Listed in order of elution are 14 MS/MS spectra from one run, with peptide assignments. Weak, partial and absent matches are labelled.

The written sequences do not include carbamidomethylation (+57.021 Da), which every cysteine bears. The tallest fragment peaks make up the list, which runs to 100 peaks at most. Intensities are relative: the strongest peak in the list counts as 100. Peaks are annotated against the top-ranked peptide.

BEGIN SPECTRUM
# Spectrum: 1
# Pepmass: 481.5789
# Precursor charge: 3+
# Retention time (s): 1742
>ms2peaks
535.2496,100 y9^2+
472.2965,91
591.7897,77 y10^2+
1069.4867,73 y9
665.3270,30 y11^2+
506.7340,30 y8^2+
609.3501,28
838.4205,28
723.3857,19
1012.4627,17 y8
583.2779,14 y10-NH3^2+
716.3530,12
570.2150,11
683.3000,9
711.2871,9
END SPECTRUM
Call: IFIGHWPIDCGK, probability 90%
Calculated monoisotopic mass: 1441.7176 Da
Intensity explained: 62%
Precursor neutral mass: 1441.715 Da

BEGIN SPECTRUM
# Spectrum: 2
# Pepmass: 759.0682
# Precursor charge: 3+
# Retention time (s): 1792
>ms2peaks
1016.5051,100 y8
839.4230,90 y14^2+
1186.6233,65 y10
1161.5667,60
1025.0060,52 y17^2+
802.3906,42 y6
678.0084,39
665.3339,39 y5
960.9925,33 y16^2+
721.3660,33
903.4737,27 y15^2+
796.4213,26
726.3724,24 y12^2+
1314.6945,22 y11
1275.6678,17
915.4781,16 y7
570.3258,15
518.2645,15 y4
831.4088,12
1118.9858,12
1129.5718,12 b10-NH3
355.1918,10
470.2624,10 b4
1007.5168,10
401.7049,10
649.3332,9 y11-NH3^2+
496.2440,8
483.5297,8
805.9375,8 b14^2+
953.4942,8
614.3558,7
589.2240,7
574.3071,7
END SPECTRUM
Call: LLQDKPEHQGLTLHFVEDR, probability 99%
Calculated monoisotopic mass: 2274.1757 Da
Intensity explained: 66%
Precursor neutral mass: 2274.183 Da

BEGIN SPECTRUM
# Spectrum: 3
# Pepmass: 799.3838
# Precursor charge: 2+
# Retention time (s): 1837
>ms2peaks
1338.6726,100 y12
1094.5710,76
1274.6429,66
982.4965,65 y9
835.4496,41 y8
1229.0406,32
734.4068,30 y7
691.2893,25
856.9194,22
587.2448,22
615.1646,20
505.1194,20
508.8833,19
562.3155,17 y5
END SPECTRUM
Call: MQNELM[+15.9949]TATNSLTK, probability 90%
Calculated monoisotopic mass: 1596.7487 Da
Intensity explained: 46%
Precursor neutral mass: 1596.753 Da

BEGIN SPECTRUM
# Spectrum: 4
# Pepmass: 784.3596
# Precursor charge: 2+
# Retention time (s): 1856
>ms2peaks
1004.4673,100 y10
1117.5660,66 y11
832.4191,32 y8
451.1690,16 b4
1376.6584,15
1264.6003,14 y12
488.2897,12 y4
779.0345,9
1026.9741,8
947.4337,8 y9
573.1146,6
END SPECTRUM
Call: TMAM[+15.9949]IGDGATDLEAR, probability 75%; TM[+15.9949]AMIGDGATDLEAR, probability 10%
The fragments leave the site open.
Precursor neutral mass: 1566.705 Da

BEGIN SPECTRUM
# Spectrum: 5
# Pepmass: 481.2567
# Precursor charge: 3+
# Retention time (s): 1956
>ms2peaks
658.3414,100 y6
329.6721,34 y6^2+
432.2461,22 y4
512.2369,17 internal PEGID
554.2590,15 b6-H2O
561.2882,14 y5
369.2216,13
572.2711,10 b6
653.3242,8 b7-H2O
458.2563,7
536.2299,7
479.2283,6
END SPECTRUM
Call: EGQSIGVIPEGIDK, probability 90%
Calculated monoisotopic mass: 1440.7460 Da
Intensity explained: 87%
Precursor neutral mass: 1440.748 Da

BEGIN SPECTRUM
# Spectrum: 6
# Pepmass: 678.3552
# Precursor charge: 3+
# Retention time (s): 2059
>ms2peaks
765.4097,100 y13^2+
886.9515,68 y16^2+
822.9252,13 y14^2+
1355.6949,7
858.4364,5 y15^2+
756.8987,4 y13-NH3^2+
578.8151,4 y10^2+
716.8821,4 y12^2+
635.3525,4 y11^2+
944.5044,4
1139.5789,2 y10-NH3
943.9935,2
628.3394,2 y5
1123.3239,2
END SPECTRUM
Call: FLGADPYLSGEVRPIQDR, probability 90%
Calculated monoisotopic mass: 2032.0378 Da
Intensity explained: 93%
Precursor neutral mass: 2032.044 Da

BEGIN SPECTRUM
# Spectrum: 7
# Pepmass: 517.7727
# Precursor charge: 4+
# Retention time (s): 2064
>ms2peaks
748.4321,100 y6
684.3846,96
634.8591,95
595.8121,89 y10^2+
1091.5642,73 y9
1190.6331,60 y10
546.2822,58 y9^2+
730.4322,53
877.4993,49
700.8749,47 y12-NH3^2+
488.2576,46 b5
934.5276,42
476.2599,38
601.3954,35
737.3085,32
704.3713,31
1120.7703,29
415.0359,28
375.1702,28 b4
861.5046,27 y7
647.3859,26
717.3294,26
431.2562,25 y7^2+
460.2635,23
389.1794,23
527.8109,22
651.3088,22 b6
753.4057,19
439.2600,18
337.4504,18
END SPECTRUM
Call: AVGM[+15.9949]LYQVVDDITEDKKK, probability 90%
Calculated monoisotopic mass: 2067.0558 Da
Intensity explained: 45%
Precursor neutral mass: 2067.062 Da

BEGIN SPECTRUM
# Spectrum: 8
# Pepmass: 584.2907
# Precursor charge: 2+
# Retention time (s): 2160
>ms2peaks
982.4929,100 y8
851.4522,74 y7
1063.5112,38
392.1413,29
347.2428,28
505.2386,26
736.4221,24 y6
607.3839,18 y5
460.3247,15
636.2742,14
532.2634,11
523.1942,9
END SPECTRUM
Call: NAMDEFLISK, probability 90%
Calculated monoisotopic mass: 1166.5642 Da
Intensity explained: 56%
Precursor neutral mass: 1166.567 Da

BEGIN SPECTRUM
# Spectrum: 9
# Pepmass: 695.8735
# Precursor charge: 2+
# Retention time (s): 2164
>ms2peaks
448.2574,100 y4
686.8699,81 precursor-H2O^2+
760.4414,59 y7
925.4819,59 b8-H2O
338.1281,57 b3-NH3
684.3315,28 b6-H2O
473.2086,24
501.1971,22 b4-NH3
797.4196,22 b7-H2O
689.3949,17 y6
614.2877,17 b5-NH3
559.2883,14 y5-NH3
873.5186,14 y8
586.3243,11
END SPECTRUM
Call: QPEYLAIQPFGK, probability 90%
Calculated monoisotopic mass: 1389.7293 Da
Intensity explained: 93%
Precursor neutral mass: 1389.732 Da

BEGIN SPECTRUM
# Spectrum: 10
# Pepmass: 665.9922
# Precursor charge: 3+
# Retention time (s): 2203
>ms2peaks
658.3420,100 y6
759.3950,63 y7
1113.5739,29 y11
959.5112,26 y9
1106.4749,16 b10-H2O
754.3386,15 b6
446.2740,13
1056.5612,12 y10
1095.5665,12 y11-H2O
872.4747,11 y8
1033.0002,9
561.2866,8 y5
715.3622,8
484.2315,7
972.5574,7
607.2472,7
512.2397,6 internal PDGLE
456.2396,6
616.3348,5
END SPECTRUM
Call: YIDTNFEGPSLTPDGLEK, probability 90%
Calculated monoisotopic mass: 1994.9473 Da
Intensity explained: 83%
Precursor neutral mass: 1994.955 Da

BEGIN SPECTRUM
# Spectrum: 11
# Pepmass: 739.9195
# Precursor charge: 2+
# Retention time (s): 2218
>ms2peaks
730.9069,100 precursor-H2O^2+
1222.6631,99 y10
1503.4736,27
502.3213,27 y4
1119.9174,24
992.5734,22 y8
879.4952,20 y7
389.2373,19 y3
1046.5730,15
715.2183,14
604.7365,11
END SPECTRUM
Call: QKTELFMVLIEK, probability 90%
Calculated monoisotopic mass: 1477.8214 Da
Intensity explained: 76%
Precursor neutral mass: 1477.824 Da

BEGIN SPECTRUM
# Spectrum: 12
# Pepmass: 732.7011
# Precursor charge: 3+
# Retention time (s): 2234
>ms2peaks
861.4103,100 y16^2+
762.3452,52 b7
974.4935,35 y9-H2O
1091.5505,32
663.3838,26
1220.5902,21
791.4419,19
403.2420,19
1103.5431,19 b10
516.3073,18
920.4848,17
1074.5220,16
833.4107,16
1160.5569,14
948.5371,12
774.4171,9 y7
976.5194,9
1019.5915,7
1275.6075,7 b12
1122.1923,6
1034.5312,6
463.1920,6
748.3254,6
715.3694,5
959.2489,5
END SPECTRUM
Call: TYLPDGDIDLTAFSANQNLK, probability 45%
Precursor neutral mass: 2195.081 Da

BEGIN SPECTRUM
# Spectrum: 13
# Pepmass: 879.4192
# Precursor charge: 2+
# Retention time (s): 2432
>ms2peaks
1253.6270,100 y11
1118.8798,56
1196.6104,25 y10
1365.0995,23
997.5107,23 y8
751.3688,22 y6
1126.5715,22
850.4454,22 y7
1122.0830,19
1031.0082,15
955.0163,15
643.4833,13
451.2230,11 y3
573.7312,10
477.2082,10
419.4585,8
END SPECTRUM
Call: GSSSWGAQFVSNVFER, probability 90%
Calculated monoisotopic mass: 1756.8169 Da
Intensity explained: 51%
Precursor neutral mass: 1756.824 Da

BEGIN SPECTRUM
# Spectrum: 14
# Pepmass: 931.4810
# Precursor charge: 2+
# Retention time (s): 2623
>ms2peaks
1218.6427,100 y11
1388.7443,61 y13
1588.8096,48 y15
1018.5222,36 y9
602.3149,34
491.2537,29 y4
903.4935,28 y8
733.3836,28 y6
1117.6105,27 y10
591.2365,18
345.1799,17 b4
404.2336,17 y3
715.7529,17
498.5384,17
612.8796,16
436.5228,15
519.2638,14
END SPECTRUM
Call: SSVAEGLTVDGILESWAK, probability 99%
Calculated monoisotopic mass: 1860.9469 Da
Intensity explained: 75%
Precursor neutral mass: 1860.947 Da

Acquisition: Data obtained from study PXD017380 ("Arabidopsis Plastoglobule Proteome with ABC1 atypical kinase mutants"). Sample origin: Arabidopsis thaliana. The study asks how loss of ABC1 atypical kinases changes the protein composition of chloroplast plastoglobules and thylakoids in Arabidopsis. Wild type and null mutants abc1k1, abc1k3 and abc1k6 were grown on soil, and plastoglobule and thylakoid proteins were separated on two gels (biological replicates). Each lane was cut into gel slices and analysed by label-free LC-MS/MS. Conditions of this sample: strain: Col-0; time: 2.5 weeks growth; medium: soil, 16 hour photoperiod. Digest: trypsin. The mass spectrometer used for acquisition was Q Exactive.